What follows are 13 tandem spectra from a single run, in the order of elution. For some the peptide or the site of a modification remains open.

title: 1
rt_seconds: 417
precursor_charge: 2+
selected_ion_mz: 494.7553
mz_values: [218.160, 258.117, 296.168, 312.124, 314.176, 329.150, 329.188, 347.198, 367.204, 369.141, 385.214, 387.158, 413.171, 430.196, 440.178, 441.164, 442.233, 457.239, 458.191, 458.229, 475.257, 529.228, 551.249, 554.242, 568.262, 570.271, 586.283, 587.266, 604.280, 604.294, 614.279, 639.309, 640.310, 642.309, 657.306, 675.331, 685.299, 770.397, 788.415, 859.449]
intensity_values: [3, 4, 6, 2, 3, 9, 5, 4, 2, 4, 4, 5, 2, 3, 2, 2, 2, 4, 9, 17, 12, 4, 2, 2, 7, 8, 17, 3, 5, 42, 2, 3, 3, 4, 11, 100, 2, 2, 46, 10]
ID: not identified

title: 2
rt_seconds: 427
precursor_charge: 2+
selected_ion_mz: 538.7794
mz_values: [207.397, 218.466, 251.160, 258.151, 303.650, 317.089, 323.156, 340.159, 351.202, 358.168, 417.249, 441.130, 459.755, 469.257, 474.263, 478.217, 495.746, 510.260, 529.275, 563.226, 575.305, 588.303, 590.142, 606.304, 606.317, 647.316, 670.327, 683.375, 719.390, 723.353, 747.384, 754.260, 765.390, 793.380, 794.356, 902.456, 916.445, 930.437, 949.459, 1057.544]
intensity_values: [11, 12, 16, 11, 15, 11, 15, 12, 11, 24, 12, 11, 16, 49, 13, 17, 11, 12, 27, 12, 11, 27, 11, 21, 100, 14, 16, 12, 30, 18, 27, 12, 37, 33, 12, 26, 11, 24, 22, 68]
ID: EDLLHGGAHK (confidence 0.90)
Fragment matches: b3-H2O+ (340.159), b3+ (358.168), y5+ (469.257), y9++ (474.263), y6+ (606.317), b6-H2O+ (647.316), y7+ (719.390), b8+ (793.380), a9+ (902.456), b9+ (930.437)

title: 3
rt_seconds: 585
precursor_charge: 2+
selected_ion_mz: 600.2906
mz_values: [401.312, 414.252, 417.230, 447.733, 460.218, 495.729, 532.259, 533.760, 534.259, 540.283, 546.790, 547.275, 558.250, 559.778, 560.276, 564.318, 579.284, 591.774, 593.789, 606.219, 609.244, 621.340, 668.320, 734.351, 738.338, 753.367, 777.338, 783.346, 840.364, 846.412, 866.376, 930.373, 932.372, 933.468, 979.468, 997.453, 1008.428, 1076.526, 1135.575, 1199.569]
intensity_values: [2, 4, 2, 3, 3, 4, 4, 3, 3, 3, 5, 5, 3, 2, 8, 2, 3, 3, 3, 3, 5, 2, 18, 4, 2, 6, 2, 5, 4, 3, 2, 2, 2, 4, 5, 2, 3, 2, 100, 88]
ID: RLM(+15.99)DLGC(+57.02)YR (confidence 0.60)
Fragment matches: b3+ (417.230), b4+ (532.259), parent-NH3++ (591.774), y5+ (668.320), y6+ (783.346), y7+ (930.373), y8-CH4SO+ (979.468), b8-NH3+ (1008.428), parent+ (1199.569)

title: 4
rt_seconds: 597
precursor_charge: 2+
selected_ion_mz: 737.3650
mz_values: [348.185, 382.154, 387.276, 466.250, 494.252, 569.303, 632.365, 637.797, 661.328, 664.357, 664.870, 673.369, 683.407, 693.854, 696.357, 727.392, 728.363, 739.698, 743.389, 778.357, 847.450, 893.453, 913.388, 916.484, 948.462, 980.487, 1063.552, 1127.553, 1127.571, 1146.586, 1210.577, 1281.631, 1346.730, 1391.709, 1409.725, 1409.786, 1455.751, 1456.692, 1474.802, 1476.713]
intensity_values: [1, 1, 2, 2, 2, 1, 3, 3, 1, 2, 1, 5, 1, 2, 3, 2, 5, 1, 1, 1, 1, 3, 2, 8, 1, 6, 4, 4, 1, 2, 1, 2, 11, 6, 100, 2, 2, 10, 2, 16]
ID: KAM(+15.99)FSNM(+15.99)ASSLVR (confidence 0.90)
Fragment matches: y3+ (387.276), a4+ (466.250), b4+ (494.252), y6+ (632.365), y11++ (637.797), parent-H2O++ (728.363), b7-CH4SO+ (778.357), y8+ (893.453), b8+ (913.388), y9-CH4SO+ (916.484), y9+ (980.487), y10-CH4SO+ (1063.552), y10+ (1127.553), y12-CH4SO+ (1281.631)

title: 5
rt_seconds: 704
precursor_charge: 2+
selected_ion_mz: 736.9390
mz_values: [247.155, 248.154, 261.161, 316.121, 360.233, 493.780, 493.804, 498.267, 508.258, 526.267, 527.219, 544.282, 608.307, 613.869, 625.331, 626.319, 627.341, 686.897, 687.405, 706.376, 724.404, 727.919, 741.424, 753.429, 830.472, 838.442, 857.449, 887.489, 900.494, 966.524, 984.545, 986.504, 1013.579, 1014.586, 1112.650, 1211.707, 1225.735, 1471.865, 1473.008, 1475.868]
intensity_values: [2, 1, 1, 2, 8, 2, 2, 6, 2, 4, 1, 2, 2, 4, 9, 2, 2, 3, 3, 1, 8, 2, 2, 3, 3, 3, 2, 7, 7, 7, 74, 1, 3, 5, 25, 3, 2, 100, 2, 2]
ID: VFIKPGSGNIVVNK isolated at M+1 (confidence 0.90)
Fragment matches: internal FI (261.161), b3+ (360.233), y13++ (686.897), y13++ isotope (687.405), parent-NH3++ (727.919), y8+ (830.472), y9+ (887.489), b9+ (900.494), y10-H2O+ (966.524), y10+ (984.545), b10+ (1013.579), b10+ isotope (1014.586), b11+ (1112.650), b12+ (1211.707), y12+ (1225.735), parent+ (1471.865)

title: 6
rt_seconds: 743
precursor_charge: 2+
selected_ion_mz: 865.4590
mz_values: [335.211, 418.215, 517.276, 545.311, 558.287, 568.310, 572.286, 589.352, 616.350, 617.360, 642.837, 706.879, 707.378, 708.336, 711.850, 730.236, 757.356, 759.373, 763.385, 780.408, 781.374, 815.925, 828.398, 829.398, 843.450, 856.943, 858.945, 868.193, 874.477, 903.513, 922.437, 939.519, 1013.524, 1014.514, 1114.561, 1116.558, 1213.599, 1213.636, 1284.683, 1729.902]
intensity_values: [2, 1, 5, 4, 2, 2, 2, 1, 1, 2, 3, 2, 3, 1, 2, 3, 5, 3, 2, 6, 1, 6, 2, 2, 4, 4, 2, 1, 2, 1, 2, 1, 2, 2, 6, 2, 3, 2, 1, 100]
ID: unassigned

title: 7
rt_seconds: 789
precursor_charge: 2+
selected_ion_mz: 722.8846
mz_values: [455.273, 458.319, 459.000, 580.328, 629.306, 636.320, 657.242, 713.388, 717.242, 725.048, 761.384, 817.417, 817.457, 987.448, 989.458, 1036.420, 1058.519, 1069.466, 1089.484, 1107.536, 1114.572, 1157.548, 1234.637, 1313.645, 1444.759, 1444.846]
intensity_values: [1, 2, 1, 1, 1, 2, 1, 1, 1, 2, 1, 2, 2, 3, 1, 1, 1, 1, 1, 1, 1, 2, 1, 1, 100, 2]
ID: unknown

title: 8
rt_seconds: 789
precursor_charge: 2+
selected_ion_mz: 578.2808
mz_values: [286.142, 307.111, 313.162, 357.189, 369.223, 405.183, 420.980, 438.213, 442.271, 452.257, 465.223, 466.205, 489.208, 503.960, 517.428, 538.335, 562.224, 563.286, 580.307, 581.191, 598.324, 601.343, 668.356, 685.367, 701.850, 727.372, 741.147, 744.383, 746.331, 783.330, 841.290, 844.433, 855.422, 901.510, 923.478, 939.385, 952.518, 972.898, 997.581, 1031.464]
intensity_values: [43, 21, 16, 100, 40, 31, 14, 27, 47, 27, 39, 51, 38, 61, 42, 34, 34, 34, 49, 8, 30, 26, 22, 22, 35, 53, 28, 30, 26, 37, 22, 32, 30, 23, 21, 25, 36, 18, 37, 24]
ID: no confident match

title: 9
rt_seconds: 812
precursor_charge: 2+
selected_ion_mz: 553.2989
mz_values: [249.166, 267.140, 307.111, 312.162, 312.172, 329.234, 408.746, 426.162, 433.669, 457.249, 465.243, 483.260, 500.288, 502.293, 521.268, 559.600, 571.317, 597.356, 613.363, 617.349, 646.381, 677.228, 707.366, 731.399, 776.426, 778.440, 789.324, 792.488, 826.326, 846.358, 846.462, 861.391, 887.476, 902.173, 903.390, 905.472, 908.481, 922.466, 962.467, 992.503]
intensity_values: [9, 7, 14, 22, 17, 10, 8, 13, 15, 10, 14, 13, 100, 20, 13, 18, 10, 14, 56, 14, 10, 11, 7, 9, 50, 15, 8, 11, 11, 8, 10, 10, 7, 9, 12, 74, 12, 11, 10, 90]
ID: LSEYLPEVR (confidence 0.98)
Fragment matches: y4-NH3+ (483.260), y4+ (500.288), y5+ (613.363), y6+ (776.426), y7-H2O+ (887.476), y7+ (905.472), y8+ (992.503)

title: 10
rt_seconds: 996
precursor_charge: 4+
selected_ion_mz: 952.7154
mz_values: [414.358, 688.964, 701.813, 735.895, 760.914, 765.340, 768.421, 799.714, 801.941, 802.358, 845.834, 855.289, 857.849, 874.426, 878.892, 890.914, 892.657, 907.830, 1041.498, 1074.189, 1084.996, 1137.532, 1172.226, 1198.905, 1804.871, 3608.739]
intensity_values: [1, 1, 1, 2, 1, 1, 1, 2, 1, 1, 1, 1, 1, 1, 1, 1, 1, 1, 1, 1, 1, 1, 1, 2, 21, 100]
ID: unidentified

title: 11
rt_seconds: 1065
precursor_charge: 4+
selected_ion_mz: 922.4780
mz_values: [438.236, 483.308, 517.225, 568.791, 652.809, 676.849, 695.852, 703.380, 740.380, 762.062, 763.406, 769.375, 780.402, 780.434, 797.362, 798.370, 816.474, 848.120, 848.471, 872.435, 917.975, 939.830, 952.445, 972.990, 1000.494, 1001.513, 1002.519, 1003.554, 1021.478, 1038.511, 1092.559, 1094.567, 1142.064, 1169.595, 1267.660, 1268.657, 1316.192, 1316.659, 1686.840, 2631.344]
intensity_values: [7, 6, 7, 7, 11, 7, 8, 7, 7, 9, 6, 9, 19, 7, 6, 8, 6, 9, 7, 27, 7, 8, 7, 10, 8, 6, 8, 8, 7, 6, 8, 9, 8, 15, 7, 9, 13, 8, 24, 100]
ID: unknown

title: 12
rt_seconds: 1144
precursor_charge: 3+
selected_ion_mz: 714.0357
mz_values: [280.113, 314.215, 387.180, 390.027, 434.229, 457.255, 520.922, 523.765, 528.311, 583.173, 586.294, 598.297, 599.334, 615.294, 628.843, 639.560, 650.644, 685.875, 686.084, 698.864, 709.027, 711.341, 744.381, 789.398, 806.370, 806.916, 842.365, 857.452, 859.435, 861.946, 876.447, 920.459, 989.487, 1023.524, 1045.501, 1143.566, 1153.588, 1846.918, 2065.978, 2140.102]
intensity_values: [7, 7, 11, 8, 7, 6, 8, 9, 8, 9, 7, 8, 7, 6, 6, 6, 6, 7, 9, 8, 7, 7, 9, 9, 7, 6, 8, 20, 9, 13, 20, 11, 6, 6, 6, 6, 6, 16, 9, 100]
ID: unknown

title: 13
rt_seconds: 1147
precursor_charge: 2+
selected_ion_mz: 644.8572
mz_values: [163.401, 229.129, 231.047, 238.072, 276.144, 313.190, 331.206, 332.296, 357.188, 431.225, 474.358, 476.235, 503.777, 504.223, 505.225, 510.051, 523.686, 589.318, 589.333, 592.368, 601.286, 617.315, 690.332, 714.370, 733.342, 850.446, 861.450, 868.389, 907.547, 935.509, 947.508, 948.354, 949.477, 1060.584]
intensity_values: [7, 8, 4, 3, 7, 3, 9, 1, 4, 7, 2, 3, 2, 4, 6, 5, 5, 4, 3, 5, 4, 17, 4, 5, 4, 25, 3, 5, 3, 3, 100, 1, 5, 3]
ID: none found

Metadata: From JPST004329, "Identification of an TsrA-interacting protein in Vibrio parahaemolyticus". The study asks how the small protein TsrA represses the type III secretion system 2 regulator VtrB in Vibrio parahaemolyticus. His-tagged TsrA on Ni-NTA beads was incubated with bacterial lysate, and a co-purifying band of about 17 kDa was cut from an SDS-PAGE gel and identified by LC-MS/MS. The sample: organism: Vibrio parahaemolyticus; strain: RIMD2210633. Proteins were cut into peptides with trypsin.